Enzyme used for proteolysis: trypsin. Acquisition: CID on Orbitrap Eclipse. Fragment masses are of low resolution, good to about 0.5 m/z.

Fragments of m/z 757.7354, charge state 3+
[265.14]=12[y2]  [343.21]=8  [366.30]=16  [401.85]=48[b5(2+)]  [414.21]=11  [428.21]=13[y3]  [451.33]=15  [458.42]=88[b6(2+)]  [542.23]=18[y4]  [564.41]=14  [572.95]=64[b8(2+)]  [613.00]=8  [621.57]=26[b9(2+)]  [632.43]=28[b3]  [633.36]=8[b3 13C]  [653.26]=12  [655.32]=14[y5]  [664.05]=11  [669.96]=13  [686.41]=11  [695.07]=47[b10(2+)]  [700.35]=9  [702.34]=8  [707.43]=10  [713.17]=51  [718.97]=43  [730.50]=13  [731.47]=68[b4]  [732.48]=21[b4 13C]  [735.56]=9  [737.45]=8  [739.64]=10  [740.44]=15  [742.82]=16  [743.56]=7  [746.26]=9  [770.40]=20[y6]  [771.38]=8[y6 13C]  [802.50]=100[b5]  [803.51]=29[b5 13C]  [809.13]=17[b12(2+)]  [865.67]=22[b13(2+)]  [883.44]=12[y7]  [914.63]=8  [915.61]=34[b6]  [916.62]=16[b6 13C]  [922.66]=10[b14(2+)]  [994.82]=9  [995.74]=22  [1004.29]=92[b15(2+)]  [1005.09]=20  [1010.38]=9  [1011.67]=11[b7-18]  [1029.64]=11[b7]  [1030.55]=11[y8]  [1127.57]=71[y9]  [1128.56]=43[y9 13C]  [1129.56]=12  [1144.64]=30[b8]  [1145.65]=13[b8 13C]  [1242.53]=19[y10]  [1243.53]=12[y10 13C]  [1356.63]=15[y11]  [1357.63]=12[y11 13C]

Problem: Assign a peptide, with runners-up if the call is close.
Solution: [+304.2071]-VDIVAINDPFIDLNYM[+15.9949]V, 99%

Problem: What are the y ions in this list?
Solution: y2, y3, y4, y5, y6, y7, y8, y9, y10 and y11.

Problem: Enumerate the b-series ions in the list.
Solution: b3, b4, b5, b6, b7, b8, b9, b10, b12, b13, b14 and b15.

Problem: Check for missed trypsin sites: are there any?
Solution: None were missed.